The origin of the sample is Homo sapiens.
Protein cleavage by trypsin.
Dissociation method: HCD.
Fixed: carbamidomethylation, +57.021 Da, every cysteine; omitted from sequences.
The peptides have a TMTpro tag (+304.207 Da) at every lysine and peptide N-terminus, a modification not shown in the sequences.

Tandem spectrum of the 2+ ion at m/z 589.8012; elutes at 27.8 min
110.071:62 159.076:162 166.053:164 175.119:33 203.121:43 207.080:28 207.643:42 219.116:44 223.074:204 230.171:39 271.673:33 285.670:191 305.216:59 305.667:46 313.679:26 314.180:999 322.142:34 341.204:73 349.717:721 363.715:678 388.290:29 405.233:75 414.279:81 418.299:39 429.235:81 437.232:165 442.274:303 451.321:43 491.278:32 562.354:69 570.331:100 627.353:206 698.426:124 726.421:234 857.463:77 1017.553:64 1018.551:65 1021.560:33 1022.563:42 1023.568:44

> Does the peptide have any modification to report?
Yes, the peptide bears oxidation on M8.

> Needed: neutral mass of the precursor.
The calculation (m/z − 1.00728) × 2 returns 1177.588 Da.

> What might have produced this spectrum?
HQGVMVGM[Oxidation] (prob. 99%)

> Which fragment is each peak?
166.053 y1
223.074 y2
322.142 y3
442.274 b1
570.331 b2
627.353 b3
726.421 b4
363.715 b4²⁺
857.463 b5
429.235 b5²⁺
159.076 y2-CH4SO
414.279 a1
698.426 a4
110.071 imm. H
305.216 intact tag

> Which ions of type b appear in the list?
b1, b2, b3, b4 and b5.

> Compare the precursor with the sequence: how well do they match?
Since the calculated m/z is 589.8027, the error works out to -2.5 ppm.

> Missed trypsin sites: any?
None.

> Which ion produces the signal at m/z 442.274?
What appears at m/z 442.274 is b1, namely the first residue (H), charge 1+.